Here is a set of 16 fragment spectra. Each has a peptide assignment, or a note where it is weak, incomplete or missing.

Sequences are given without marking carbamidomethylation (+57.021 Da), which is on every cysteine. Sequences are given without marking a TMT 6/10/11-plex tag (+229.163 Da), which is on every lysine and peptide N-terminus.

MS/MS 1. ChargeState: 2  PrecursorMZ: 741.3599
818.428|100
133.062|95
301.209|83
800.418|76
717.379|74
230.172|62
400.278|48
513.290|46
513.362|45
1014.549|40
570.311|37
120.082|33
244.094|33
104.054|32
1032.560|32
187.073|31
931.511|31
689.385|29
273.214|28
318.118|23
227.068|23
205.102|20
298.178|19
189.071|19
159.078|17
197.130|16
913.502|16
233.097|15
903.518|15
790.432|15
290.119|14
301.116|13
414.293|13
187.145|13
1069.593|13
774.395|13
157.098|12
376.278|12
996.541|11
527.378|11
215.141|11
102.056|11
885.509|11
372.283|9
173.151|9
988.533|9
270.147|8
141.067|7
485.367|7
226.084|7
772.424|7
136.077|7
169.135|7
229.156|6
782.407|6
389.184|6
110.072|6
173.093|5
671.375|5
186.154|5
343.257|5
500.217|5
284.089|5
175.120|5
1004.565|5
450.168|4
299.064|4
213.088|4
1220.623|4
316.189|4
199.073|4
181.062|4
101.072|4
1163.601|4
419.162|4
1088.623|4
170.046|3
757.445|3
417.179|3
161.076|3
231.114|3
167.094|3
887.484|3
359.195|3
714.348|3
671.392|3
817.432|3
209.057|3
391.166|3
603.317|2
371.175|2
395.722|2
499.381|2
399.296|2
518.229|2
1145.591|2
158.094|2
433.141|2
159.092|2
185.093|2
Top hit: APDGFTLTMGEN (confident, 99%)
Error: -1.2 ppm | Share of listed intensity explained: 72% | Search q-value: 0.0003 | Order taken from the database: P2-D3
Interpreted peaks: 818.428 (b6); 133.062 (y1); 301.209 (b1); 800.418 (b6-H2O); 717.379 (b5); 230.172 (intact tag); 513.290 (b3); 1014.549 (b8-H2O); 570.311 (b4); 120.082 (F immonium); 244.094 (y2-H2O); 104.054 (M immonium); 1032.560 (b8); 187.073 (GE internal); 931.511 (b7); 689.385 (a5); 273.214 (a1); 205.102 (TM-CO internal); 298.178 (TLT-H2O internal); 189.071 (MG internal); 159.078 (GE-CO internal); 197.130 (TL-H2O internal); 913.502 (b7-H2O); 233.097 (TM internal); 903.518 (a7); 790.432 (a6); 290.119 (TMG internal); 301.116 (y3-H2O); 187.145 (TL-CO internal); 215.141 (TL internal); 102.056 (E immonium); 1004.565 (a8); 450.168 (y4); 213.088 (PD internal); 1220.623 (b10); 316.189 (TLT internal); 1163.601 (b9); 419.162 (TMGE internal); 417.179 (PDGF internal); 161.076 (MG-CO internal); 518.229 (PDGFT internal); 1145.591 (b9-H2O); 433.141 (y4-NH3); 185.093 (PD-CO internal)

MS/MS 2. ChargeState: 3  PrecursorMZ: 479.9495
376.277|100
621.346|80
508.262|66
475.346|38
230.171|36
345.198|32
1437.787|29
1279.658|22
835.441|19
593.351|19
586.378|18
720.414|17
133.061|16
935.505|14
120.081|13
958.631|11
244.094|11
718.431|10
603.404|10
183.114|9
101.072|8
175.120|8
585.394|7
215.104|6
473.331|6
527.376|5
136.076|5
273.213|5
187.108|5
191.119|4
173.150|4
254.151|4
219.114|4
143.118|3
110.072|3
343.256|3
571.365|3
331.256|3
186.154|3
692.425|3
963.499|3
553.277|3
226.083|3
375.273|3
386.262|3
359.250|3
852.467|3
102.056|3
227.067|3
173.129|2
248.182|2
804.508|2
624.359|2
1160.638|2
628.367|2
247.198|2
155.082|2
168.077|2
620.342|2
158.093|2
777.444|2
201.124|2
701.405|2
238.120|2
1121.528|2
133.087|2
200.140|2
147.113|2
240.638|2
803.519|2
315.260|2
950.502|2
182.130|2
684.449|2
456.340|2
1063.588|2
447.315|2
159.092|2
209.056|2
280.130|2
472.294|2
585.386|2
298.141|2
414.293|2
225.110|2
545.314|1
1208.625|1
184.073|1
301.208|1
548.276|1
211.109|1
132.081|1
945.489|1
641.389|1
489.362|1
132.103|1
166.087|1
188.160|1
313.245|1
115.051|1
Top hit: DYLVDQVK (confident, 99%)
Error: -1.0 ppm | Share of listed intensity explained: 66% | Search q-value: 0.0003 | From protein: Thiol:disulfide interchange protein (H16_A0161, Q0KFA8) | Order taken from the database: none
Interpreted peaks: 376.277 (y1); 621.346 (b3); 508.262 (b2); 475.346 (y2); 230.171 (intact tag); 345.198 (b1); 835.441 (b5); 593.351 (a3); 586.378 (y3-NH3); 720.414 (b4); 935.505 (a6); 244.094 (DQ internal); 718.431 (y4); 603.404 (y3); 101.072 (Q immonium); 585.394 (y3-H2O); 215.104 (VD internal); 136.076 (Y immonium); 187.108 (VD-CO internal); 692.425 (a4); 963.499 (b6); 359.250 (y1-NH3); 701.405 (y4-NH3); 945.489 (b6-H2O)

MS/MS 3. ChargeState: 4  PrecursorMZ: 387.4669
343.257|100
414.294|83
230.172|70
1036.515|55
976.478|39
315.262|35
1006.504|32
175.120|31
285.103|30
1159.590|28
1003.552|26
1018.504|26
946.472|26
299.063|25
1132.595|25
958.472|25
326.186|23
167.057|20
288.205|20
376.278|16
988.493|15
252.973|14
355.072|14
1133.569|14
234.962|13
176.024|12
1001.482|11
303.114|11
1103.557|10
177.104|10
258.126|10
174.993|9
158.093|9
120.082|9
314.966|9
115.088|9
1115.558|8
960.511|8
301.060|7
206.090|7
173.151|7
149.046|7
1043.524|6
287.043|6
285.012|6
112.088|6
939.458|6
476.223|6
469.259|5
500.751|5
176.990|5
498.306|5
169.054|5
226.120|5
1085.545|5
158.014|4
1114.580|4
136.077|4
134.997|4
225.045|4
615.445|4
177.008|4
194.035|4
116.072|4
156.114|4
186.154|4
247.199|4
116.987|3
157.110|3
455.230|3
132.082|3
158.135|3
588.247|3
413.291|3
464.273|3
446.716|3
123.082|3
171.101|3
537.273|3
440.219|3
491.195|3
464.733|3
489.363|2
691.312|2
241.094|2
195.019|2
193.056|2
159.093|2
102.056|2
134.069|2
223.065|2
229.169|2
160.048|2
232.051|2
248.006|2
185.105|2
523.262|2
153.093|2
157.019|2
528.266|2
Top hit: LAPPQVSAEVLR with a calcium ion in place of two protons (+37.947 Da); the site is not settled (probable, 90%)
From protein: Chaperone protein DnaK (dnaK, Q0K757)
Interpreted peaks: 343.257 (b1); 414.294 (b2); 230.172 (intact tag); 1036.515 (y9); 315.262 (a1); 175.120 (y1); 1018.504 (y9-H2O); 288.205 (y2); 1133.569 (y10); 158.093 (y1-NH3); 1115.558 (y10-H2O); 112.088 (R-NH3 immonium); 939.458 (y8); 157.110 (y1-H2O)

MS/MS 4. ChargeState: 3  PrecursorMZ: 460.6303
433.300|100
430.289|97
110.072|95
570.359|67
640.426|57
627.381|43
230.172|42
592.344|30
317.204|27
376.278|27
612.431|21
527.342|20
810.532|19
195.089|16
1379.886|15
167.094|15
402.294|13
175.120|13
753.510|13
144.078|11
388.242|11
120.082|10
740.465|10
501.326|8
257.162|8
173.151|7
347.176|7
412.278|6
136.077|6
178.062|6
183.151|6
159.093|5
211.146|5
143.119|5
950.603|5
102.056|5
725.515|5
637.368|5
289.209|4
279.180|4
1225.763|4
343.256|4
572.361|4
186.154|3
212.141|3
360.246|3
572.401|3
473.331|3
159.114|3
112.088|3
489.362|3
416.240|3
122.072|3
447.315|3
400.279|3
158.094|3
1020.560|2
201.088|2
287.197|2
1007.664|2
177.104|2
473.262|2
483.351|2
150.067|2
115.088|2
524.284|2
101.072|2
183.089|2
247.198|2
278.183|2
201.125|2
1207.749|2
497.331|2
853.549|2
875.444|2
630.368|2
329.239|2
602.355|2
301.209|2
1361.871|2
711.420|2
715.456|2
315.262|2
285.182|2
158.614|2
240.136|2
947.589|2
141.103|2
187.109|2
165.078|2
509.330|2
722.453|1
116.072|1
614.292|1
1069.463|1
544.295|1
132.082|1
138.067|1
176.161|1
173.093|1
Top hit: SLPLLGHGK (confident, 99%)
Error: -0.8 ppm | Share of listed intensity explained: 73% | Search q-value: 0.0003 | From protein: Phosphoribosylaminoimidazole-succinocarboxamide synthase (purC, Q0KE53) | Order taken from the database: none
Interpreted peaks: 433.300 (y2); 430.289 (b2); 110.072 (H immonium); 570.359 (y3); 640.426 (b4); 627.381 (y4); 230.172 (intact tag); 317.204 (b1); 376.278 (y1); 612.431 (a4); 527.342 (b3); 810.532 (b6); 195.089 (GH internal); 1379.886 (prec); 167.094 (GH-CO internal); 402.294 (a2); 753.510 (b5); 740.465 (y5); 412.278 (b2-H2O); 183.151 (LP-CO internal); 211.146 (LP internal); 950.603 (y7); 725.515 (a5); 289.209 (a1); 853.549 (y6); 947.589 (b7); 509.330 (b3-H2O)

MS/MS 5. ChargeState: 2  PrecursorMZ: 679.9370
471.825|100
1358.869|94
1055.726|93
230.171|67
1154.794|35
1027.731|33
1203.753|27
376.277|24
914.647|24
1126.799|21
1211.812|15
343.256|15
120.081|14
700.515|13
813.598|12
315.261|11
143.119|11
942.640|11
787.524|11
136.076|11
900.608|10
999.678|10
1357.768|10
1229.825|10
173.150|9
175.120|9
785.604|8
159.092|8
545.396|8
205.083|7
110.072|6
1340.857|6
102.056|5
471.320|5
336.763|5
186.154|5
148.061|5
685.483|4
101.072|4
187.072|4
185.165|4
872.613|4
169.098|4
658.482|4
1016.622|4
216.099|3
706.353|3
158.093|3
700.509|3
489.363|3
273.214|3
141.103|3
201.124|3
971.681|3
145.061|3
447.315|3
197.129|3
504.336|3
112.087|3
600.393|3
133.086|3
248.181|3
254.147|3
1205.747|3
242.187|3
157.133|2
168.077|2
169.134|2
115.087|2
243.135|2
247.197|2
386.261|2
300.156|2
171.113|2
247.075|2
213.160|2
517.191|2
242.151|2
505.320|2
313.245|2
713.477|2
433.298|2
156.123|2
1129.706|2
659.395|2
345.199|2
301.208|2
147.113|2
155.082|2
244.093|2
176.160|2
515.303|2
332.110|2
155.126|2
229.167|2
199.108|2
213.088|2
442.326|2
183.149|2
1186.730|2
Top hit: IKLELVGE (confident, 99%)
Error: +0.6 ppm | Share of listed intensity explained: 63% | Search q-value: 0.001 | From protein: ABC-type transporter, periplasmic component: HAAT family (livK2, Q0K7B6) | Order taken from the database: none
Interpreted peaks: 471.825 (b4(2+)); 1358.869 (prec); 1055.726 (b5); 230.171 (intact tag); 1154.794 (b6); 1027.731 (a5); 914.647 (a4); 1126.799 (a6); 1211.812 (b7); 343.256 (b1); 700.515 (b2); 813.598 (b3); 315.261 (a1); 942.640 (b4); 785.604 (a3); 205.083 (y2); 102.056 (E immonium); 148.061 (y1); 187.072 (y2-H2O); 1016.622 (y7); 600.393 (KLE internal); 713.477 (KLEL internal)

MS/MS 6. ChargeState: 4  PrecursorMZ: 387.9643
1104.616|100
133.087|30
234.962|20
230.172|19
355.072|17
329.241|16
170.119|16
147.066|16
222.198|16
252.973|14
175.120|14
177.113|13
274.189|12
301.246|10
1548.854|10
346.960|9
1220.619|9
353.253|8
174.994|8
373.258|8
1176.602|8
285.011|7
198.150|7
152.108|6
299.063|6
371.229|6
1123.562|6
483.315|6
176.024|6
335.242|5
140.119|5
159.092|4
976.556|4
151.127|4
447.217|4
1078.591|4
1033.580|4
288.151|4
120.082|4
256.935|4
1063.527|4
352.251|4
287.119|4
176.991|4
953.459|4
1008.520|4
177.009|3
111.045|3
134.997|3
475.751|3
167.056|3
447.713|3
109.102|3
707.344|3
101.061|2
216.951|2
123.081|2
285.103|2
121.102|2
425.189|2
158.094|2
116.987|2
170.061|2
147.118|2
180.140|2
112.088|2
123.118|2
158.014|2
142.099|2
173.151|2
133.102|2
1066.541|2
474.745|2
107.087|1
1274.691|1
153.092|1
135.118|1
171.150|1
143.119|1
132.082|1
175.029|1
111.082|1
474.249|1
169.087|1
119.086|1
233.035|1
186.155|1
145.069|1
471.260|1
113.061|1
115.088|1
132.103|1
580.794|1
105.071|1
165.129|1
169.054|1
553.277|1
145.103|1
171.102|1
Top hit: VPGLWAIGDVVR with a calcium ion in place of two protons (+37.947 Da) (unlocalised) (probable, 90%)
From protein: Dihydrolipoyl dehydrogenase (odhL, P52992)
Interpreted peaks: 230.172 (intact tag); 329.241 (b1); 175.120 (y1); 274.189 (y2); 301.246 (a1); 1548.854 (prec); 1220.619 (y11); 373.258 (y3); 1176.602 (b9); 1123.562 (y10); 483.315 (b3); 159.092 (W immonium); 953.459 (y8); 158.094 (y1-NH3); 112.088 (R-NH3 immonium); 1066.541 (y9); 553.277 (y10-H2O(2+))

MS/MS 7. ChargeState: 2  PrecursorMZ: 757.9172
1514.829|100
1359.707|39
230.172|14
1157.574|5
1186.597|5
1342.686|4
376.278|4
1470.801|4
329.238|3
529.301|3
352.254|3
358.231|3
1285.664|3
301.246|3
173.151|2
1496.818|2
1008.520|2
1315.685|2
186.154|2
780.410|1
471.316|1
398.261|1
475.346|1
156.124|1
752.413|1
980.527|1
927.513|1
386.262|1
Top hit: VGAATEVEMK with a sodium ion in place of a proton (+21.982 Da); the site is not settled (possible, 40%); another sequence or form (possible, 60%)
Interpreted peaks: 1514.829 (prec); 230.172 (intact tag); 1186.597 (y9); 376.278 (y1); 329.238 (b1); 301.246 (a1); 1008.520 (b8); 780.410 (b6); 752.413 (a6); 980.527 (a8); 386.262 (b2)

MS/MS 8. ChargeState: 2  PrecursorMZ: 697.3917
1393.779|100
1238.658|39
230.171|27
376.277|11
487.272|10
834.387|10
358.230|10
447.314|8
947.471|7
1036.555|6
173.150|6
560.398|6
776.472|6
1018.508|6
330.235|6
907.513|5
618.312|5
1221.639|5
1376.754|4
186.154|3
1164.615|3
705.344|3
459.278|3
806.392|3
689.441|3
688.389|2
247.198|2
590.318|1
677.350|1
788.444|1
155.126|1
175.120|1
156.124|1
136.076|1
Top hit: QEMSELAK (confident, 99%)
Error: +0.0 ppm | Share of listed intensity explained: 78% | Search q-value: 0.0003 | Order taken from the database: none
Interpreted peaks: 1393.779 (prec); 230.171 (intact tag); 376.277 (y1); 487.272 (b2); 834.387 (b5); 358.230 (b1); 447.314 (y2); 947.471 (b6); 1036.555 (y7); 560.398 (y3); 776.472 (y5); 1018.508 (b7); 330.235 (a1); 907.513 (y6); 618.312 (b3); 705.344 (b4); 459.278 (a2); 806.392 (a5); 689.441 (y4); 688.389 (prec-H2O(2+)); 590.318 (a3); 677.350 (a4)

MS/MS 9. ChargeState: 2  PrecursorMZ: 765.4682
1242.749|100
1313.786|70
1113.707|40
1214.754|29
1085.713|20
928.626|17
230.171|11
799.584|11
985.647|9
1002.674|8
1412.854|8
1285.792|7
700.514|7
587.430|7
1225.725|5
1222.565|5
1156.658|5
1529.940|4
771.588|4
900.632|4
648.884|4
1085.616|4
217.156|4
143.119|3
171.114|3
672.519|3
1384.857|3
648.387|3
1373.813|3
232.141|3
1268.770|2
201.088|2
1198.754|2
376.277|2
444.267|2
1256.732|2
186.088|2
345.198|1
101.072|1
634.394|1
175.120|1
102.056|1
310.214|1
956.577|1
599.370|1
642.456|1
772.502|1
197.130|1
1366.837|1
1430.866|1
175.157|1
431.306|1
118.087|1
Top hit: KLVEGQEAVV (confident, 99%)
Error: -0.8 ppm | Share of listed intensity explained: 88% | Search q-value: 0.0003 | From protein: DNA starvation/stationary phase protection protein (H16_A3108, Q0K738) | Order taken from the database: none
Interpreted peaks: 1242.749 (b7); 1313.786 (b8); 1113.707 (b6); 1214.754 (a7); 1085.713 (a6); 928.626 (b4); 230.171 (intact tag); 799.584 (b3); 985.647 (b5); 1412.854 (b9); 1285.792 (a8); 700.514 (b2); 587.430 (b1); 1225.725 (b7-NH3); 1529.940 (prec); 771.588 (a3); 900.632 (a4); 648.884 (b8-NH3(2+)); 217.156 (y2); 143.119 (AV-CO internal); 171.114 (AV internal); 672.519 (a2); 1384.857 (a9); 648.387 (b8-H2O(2+)); 201.088 (EA internal); 186.088 (GQ internal); 101.072 (Q immonium); 102.056 (E immonium); 118.087 (y1)

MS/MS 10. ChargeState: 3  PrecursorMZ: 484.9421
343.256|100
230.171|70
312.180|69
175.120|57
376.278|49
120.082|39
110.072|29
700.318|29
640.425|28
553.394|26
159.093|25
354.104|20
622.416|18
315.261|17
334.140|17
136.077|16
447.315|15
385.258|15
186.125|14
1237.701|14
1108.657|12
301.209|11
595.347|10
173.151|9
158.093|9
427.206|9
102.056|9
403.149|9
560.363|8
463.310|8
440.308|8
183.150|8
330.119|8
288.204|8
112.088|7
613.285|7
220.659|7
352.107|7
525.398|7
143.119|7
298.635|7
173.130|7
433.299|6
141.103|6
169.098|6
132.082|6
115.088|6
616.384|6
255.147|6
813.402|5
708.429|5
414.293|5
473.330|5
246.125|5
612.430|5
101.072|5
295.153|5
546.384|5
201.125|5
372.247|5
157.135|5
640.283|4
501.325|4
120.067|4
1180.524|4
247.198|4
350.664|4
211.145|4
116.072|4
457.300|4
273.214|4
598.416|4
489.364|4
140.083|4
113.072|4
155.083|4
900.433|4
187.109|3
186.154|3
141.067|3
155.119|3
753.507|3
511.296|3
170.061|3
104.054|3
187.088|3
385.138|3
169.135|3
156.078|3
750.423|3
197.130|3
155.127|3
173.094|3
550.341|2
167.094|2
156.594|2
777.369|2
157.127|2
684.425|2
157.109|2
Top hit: LPLSLSWDHR (confident, 99%)
Error: -3.0 ppm | Share of listed intensity explained: 53% | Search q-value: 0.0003 | Order taken from the database: none
Interpreted peaks: 343.256 (b1); 230.171 (intact tag); 312.180 (y2); 175.120 (y1); 110.072 (H immonium); 700.318 (y5); 640.425 (b4); 553.394 (b3); 159.093 (W immonium); 622.416 (b4-H2O); 315.261 (a1); 158.093 (y1-NH3); 427.206 (y3); 440.308 (b2); 183.150 (PL-CO internal); 112.088 (R-NH3 immonium); 613.285 (y4); 525.398 (a3); 298.635 (y4-NH3(2+)); 173.130 (LS-CO internal); 813.402 (y6); 612.430 (a4); 295.153 (y2-NH3); 201.125 (LS internal); 350.664 (y5(2+)); 211.145 (PL internal); 900.433 (y7); 753.507 (b5); 156.594 (y2(2+)); 157.109 (y1-H2O)

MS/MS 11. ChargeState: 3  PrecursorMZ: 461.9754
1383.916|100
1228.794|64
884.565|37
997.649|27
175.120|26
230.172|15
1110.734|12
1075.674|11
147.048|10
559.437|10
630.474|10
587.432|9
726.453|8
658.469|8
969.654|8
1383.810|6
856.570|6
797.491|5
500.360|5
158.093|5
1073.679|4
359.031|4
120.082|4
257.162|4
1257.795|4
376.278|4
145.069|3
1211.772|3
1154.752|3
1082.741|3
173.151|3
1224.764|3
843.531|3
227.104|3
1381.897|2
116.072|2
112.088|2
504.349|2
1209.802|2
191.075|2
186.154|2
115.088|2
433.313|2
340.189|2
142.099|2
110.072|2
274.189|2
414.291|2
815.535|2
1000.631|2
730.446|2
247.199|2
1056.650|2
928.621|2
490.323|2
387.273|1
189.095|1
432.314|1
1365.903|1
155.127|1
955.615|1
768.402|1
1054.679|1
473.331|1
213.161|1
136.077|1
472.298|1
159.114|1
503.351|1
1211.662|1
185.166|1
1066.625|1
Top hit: KAPEIIVR (confident, 99%)
Error: +2.1 ppm | Share of listed intensity explained: 63% | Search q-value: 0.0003 | From protein: DNA-directed RNA polymerase subunit beta' (rpoC, Q0K607) | Order taken from the database: P3-E4
Interpreted peaks: 1383.916 (prec); 884.565 (b4); 997.649 (b5); 175.120 (y1); 230.172 (intact tag); 1110.734 (b6); 559.437 (a1); 630.474 (a2); 587.432 (b1); 726.453 (y6); 658.469 (b2); 969.654 (a5); 856.570 (a4); 797.491 (y7); 500.360 (y4); 158.093 (y1-NH3); 257.162 (y2-NH3); 1082.741 (a6); 112.088 (R-NH3 immonium); 1209.802 (b7); 340.189 (PEI internal); 274.189 (y2); 490.323 (b5-H2O(2+)); 387.273 (y3)

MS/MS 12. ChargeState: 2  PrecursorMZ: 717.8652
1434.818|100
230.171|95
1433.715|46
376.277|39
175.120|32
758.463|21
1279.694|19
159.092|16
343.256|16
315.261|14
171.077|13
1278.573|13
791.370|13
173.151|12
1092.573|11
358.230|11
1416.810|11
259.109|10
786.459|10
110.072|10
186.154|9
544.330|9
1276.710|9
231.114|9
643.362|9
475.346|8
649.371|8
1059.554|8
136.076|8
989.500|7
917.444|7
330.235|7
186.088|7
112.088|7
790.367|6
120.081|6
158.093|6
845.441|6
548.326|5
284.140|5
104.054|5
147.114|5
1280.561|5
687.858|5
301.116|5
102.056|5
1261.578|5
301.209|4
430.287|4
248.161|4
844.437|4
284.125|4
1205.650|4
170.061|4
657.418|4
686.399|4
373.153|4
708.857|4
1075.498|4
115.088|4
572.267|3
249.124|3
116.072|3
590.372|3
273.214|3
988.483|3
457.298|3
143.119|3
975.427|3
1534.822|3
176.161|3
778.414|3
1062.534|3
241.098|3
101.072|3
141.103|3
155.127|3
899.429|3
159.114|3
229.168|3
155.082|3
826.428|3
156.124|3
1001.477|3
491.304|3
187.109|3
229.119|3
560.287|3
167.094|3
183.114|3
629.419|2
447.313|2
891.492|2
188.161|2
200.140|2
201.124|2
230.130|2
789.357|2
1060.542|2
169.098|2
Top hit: QVADGGSPWMR picked at isotope +2 (possible, 45%); another sequence or form (possible, 55%)
Interpreted peaks: 230.171 (intact tag); 175.120 (y1); 159.092 (W immonium); 791.370 (y7 M+1); 358.230 (b1); 643.362 (b4); 330.235 (a1); 112.088 (R-NH3 immonium); 790.367 (y7); 158.093 (y1-NH3); 845.441 (b7 M+1); 104.054 (M immonium); 844.437 (b7); 1075.498 (y10); 572.267 (y4-NH3); 457.298 (b2); 101.072 (Q immonium); 826.428 (b7-H2O)

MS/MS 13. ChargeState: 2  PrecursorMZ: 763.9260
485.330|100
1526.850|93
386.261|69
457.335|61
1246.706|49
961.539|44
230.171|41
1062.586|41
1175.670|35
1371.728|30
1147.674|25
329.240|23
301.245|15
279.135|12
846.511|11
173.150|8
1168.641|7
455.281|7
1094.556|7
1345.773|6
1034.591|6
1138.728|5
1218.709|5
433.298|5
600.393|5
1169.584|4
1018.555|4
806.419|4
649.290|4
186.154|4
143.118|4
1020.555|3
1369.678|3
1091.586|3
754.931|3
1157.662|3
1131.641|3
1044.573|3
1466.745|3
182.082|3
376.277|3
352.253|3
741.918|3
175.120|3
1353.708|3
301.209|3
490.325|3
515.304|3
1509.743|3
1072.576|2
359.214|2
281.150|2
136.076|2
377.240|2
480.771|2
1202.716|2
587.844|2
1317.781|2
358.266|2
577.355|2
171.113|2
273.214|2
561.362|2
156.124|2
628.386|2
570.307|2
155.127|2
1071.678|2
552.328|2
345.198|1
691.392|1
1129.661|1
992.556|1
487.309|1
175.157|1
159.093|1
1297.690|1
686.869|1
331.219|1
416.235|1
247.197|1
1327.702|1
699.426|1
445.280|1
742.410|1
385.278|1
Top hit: no confident match

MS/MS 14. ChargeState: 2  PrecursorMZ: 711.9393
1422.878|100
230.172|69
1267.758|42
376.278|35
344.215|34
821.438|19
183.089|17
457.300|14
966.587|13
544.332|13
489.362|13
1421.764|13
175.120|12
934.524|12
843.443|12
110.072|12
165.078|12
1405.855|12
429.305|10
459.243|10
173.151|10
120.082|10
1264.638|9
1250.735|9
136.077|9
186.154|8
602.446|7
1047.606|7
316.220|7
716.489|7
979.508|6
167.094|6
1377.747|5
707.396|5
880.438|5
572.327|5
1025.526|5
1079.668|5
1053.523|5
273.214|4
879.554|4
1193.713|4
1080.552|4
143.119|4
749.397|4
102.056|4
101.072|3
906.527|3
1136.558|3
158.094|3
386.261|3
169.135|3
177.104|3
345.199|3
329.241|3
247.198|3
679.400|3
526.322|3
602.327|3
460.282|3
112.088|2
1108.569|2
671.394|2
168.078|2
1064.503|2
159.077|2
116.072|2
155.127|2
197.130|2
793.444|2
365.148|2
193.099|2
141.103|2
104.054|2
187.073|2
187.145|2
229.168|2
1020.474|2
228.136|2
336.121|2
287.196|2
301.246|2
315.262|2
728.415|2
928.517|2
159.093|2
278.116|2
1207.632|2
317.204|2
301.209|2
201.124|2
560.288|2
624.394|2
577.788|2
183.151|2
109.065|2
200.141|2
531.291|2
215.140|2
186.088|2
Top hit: NISYNLLK (confident, 99%)
Error: -0.5 ppm | Share of listed intensity explained: 53% | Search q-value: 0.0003 | From protein: Malic enzyme (NAD-binding) (maeA, Q0K6Z3) | Order taken from the database: none
Interpreted peaks: 1422.878 (prec); 230.172 (intact tag); 376.278 (y1); 344.215 (b1); 821.438 (b5); 457.300 (b2); 966.587 (y6); 544.332 (b3); 489.362 (y2); 934.524 (b6); 429.305 (a2); 136.077 (Y immonium); 602.446 (y3); 1047.606 (b7); 316.220 (a1); 716.489 (y4); 707.396 (b4); 1079.668 (y7); 879.554 (y5); 906.527 (a6); 679.400 (a4); 526.322 (b3-H2O); 793.444 (a5); 365.148 (SYN internal)

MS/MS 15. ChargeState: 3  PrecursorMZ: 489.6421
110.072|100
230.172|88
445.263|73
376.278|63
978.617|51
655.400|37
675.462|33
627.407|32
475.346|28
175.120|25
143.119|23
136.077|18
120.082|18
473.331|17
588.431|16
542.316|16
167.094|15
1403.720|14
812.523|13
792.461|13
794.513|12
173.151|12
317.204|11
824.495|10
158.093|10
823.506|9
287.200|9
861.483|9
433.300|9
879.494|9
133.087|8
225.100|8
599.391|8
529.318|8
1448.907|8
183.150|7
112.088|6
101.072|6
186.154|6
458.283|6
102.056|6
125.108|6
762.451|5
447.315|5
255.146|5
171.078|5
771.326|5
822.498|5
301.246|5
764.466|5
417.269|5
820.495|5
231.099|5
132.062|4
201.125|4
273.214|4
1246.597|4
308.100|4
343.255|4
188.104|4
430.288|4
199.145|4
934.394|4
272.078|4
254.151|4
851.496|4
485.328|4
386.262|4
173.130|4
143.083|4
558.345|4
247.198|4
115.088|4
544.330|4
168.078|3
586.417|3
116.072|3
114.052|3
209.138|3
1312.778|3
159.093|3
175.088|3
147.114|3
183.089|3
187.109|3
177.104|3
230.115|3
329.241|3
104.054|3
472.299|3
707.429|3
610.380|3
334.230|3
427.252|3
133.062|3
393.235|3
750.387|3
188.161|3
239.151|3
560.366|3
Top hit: SQPIHSLVK (confident, 99%)
Error: +1.5 ppm | Share of listed intensity explained: 54% | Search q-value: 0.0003 | From protein: Large ribosomal subunit protein uL6 (rplF, Q0K634) | Order taken from the database: none
Interpreted peaks: 110.072 (H immonium); 230.172 (intact tag); 445.263 (b2); 376.278 (y1); 655.400 (b4); 675.462 (y4); 627.407 (a4); 475.346 (y2); 588.431 (y3); 542.316 (b3); 812.523 (y5); 792.461 (b5); 794.513 (y5-H2O); 317.204 (b1); 861.483 (b6-H2O); 879.494 (b6); 225.100 (HS internal); 101.072 (Q immonium); 764.466 (a5); 417.269 (a2); 201.125 (SL internal); 851.496 (a6); 173.130 (SL-CO internal); 427.252 (b2-H2O)

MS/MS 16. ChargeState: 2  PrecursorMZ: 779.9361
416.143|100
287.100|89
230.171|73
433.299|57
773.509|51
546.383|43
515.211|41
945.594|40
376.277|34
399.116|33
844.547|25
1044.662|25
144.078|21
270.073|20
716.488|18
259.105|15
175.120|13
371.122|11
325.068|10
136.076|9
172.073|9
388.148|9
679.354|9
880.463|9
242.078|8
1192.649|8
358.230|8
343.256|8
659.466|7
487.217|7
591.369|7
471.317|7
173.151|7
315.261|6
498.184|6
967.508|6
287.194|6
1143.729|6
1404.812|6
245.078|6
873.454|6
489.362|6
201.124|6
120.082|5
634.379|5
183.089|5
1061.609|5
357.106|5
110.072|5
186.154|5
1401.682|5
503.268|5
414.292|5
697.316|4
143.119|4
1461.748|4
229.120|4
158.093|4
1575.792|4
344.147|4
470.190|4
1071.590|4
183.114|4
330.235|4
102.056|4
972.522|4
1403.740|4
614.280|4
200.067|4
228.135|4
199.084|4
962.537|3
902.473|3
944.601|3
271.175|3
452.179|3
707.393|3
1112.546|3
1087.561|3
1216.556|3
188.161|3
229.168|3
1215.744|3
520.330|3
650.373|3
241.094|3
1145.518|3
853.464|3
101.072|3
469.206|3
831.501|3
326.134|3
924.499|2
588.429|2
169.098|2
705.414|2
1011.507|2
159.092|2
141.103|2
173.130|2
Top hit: GAIYAFDASGK picked at isotope +1 (probable, 90%)
Share of listed intensity explained: 22% | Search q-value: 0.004 | From protein: Outer membrane protein assembly factor BamB (bamB, Q0K965) | Order taken from the database: F6-D7
Interpreted peaks: 230.171 (intact tag); 433.299 (y2); 376.277 (y1); 136.076 (Y immonium); 358.230 (b2); 591.369 (y4); 471.317 (b3); 967.508 (b7); 287.194 (b1); 120.082 (F immonium); 634.379 (b4); 330.235 (a2); 1087.561 (y8); 520.330 (y3); 853.464 (y6); 924.499 (y7); 705.414 (b5)

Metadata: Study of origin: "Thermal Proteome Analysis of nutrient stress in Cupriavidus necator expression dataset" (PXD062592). The sample analysed here came from Cupriavidus necator H16. The study examines how Cupriavidus necator H16 responds to nitrogen limitation, which induces PHA bioplastic production. Cells were grown 48 h in minimal gluconate medium with full or limited ammonium. They were compared by expression proteomics and by TMT-labelled thermal proteome profiling of intact cells across a heat gradient. Protein digestion was performed with trypsin. The peptides were measured on Q Exactive. These are deconvoluted peaks, so an ion of higher charge, the precursor included, can appear at its 1+ m/z.